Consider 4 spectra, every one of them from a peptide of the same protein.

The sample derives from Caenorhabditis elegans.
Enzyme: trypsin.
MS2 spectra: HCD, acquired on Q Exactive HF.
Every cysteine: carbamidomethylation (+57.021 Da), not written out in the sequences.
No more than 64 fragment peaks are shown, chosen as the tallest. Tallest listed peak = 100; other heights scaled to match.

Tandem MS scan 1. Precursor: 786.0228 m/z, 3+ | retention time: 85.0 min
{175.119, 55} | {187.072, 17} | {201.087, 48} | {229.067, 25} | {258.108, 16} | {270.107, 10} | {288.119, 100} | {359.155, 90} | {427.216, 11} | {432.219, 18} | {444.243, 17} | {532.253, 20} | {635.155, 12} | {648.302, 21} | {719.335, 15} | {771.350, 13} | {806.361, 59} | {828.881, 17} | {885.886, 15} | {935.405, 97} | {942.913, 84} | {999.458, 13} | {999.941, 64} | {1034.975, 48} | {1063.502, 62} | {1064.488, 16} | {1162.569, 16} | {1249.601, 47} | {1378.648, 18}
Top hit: TGEALNDNYESVKESASEAADR [99%]
Ions assigned:
{175.119, 55} [y_1+] | {187.072, 17} [internal GE] | {201.087, 48} [internal EA] | {229.067, 25} [unknown] | {258.108, 16} [internal GEA] | {270.107, 10} [b_3-H2O+] | {288.119, 100} [b_3+] | {359.155, 90} [b_4+] | {427.216, 11} [unknown] | {432.219, 18} [y_4+] | {444.243, 17} [internal ESVK] | {532.253, 20} [y_10++] | {635.155, 12} [unknown] | {648.302, 21} [y_6+] | {719.335, 15} [y_7+] | {771.350, 13} [y_14++] | {806.361, 59} [y_8+] | {828.881, 17} [unknown] | {885.886, 15} [y_16++] | {935.405, 97} [y_9+] | {942.913, 84} [y_17++] | {999.458, 13} [y_18++] | {999.941, 64} [unknown] | {1034.975, 48} [y_19++] | {1063.502, 62} [y_10+] | {1064.488, 16} [unknown] | {1162.569, 16} [y_11+] | {1249.601, 47} [y_12+] | {1378.648, 18} [y_13+]

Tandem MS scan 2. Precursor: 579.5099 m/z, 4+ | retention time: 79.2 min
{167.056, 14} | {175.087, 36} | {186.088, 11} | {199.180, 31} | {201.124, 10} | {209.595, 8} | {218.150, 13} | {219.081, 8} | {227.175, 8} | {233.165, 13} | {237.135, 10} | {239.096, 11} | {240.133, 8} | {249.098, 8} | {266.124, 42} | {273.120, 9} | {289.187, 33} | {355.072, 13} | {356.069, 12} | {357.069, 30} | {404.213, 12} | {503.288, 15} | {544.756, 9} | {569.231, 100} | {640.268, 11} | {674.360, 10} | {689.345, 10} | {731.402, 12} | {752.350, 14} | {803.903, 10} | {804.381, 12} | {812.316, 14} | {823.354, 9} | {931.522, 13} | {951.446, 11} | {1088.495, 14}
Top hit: HQTSDAGDSAEKHFDDAVDAAK [99%]
Ions assigned:
{167.056, 14} [unknown] | {175.087, 36} [b_3-H2O++] | {186.088, 11} [unknown] | {199.180, 31} [unknown] | {201.124, 10} [y_2-NH3+] | {209.595, 8} [unknown] | {218.150, 13} [y_2+] | {219.081, 8} [unknown] | {227.175, 8} [unknown] | {233.165, 13} [unknown] | {237.135, 10} [unknown] | {239.096, 11} [unknown] | {240.133, 8} [unknown] | {249.098, 8} [b_2-NH3+] | {266.124, 42} [b_2+] | {273.120, 9} [unknown] | {289.187, 33} [y_3+] | {355.072, 13} [unknown] | {356.069, 12} [unknown] | {357.069, 30} [unknown] | {404.213, 12} [y_4+] | {503.288, 15} [unknown] | {544.756, 9} [y_10++] | {569.231, 100} [b_5+] | {640.268, 11} [b_6+] | {674.360, 10} [unknown] | {689.345, 10} [y_7+] | {731.402, 12} [unknown] | {752.350, 14} [y_14++] | {803.903, 10} [unknown] | {804.381, 12} [unknown] | {812.316, 14} [b_8+] | {823.354, 9} [unknown] | {931.522, 13} [unknown] | {951.446, 11} [y_9+] | {1088.495, 14} [y_10+]

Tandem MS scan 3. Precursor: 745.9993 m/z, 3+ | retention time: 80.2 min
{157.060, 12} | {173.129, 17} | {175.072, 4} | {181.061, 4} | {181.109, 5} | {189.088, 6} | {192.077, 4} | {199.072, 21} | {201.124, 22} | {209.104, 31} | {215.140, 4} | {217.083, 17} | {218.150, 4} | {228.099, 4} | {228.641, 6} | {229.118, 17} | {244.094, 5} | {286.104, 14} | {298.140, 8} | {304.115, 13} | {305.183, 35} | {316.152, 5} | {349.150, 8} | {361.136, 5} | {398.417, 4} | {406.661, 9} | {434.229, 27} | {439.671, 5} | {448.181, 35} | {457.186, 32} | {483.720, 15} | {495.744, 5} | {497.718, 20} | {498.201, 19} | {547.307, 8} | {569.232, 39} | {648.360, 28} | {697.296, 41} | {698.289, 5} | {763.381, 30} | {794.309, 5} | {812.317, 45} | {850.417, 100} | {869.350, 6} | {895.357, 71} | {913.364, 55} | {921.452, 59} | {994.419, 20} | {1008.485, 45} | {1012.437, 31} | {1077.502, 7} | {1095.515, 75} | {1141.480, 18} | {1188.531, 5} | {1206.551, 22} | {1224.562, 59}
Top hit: AHSSDAQDTVESSASDTLESAK [99%]
Ions assigned:
{157.060, 12} [internal SS-H2O] | {173.129, 17} [unknown] | {175.072, 4} [internal SS] | {181.061, 4} [unknown] | {181.109, 5} [a_2+] | {189.088, 6} [internal DT-CO] | {192.077, 4} [unknown] | {199.072, 21} [internal DT-H2O] | {201.124, 22} [y_2-NH3+] | {209.104, 31} [b_2+] | {215.140, 4} [internal TL] | {217.083, 17} [internal DT] | {218.150, 4} [y_2+] | {228.099, 4} [unknown] | {228.641, 6} [unknown] | {229.118, 17} [internal VE] | {244.094, 5} [internal QD] | {286.104, 14} [internal ESS-H2O] | {298.140, 8} [internal DTV-H2O] | {304.115, 13} [internal ESS] | {305.183, 35} [y_3+] | {316.152, 5} [internal DTV] | {349.150, 8} [b_7++] | {361.136, 5} [internal SSDA] | {398.417, 4} [unknown] | {406.661, 9} [b_8++] | {434.229, 27} [y_4+] | {439.671, 5} [unknown] | {448.181, 35} [b_9-H2O++] | {457.186, 32} [b_9++] | {483.720, 15} [unknown] | {495.744, 5} [y_10-H2O++] | {497.718, 20} [b_10-H2O++] | {498.201, 19} [b_5+] | {547.307, 8} [y_5+] | {569.232, 39} [b_6+] | {648.360, 28} [y_6+] | {697.296, 41} [b_7+] | {698.289, 5} [unknown] | {763.381, 30} [y_7+] | {794.309, 5} [b_8-H2O+] | {812.317, 45} [b_8+] | {850.417, 100} [y_8+] | {869.350, 6} [unknown] | {895.357, 71} [b_9-H2O+] | {913.364, 55} [b_9+] | {921.452, 59} [y_9+] | {994.419, 20} [b_10-H2O+] | {1008.485, 45} [y_10+] | {1012.437, 31} [b_10+] | {1077.502, 7} [y_11-H2O+] | {1095.515, 75} [y_11+] | {1141.480, 18} [b_11+] | {1188.531, 5} [unknown] | {1206.551, 22} [y_12-H2O+] | {1224.562, 59} [y_12+]

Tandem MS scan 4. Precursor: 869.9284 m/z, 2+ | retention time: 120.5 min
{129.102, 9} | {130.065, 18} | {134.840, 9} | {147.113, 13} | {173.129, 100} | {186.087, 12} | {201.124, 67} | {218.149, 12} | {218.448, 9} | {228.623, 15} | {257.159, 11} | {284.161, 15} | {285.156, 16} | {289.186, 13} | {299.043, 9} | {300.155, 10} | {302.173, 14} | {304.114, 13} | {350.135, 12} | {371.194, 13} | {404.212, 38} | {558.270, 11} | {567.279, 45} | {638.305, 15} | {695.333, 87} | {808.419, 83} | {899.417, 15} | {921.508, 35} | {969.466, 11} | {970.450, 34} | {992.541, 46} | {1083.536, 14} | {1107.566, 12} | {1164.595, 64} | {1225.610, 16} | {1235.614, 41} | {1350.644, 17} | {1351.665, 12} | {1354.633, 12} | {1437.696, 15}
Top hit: SLTSDAGDAILGAYDAAK [99%]
Ions assigned:
{129.102, 9} [y_1-H2O+] | {130.065, 18} [unknown] | {134.840, 9} [unknown] | {147.113, 13} [y_1+] | {173.129, 100} [a_2+] | {186.087, 12} [unknown] | {201.124, 67} [b_2+] | {218.149, 12} [y_2+] | {218.448, 9} [unknown] | {228.623, 15} [unknown] | {257.159, 11} [unknown] | {284.161, 15} [b_3-H2O+] | {285.156, 16} [unknown] | {289.186, 13} [y_3+] | {299.043, 9} [unknown] | {300.155, 10} [internal DAI] | {302.173, 14} [b_3+] | {304.114, 13} [internal TSD] | {350.135, 12} [internal AYD] | {371.194, 13} [b_4-H2O+] | {404.212, 38} [y_4+] | {558.270, 11} [unknown] | {567.279, 45} [y_5+] | {638.305, 15} [y_6+] | {695.333, 87} [y_7+] | {808.419, 83} [y_8+] | {899.417, 15} [unknown] | {921.508, 35} [y_9+] | {969.466, 11} [unknown] | {970.450, 34} [unknown] | {992.541, 46} [y_10+] | {1083.536, 14} [b_12-H2O+] | {1107.566, 12} [y_11+] | {1164.595, 64} [y_12+] | {1225.610, 16} [unknown] | {1235.614, 41} [y_13+] | {1350.644, 17} [y_14+] | {1351.665, 12} [unknown] | {1354.633, 12} [unknown] | {1437.696, 15} [y_15+]

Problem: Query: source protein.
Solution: Plant Late Embryo Abundant (LEA) related (lea-1, H2FLL1).

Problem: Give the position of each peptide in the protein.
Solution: TGEALNDNYESVKESASEAADR (205-226), AHSSDAQDTVESSASDTLESAK (797-818), HQTSDAGDSAEKHFDDAVDAAK (848-869), SLTSDAGDAILGAYDAAK (899-916).

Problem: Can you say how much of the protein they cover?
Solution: The peptides cover 84 of the 1397 residues, i.e. 6%.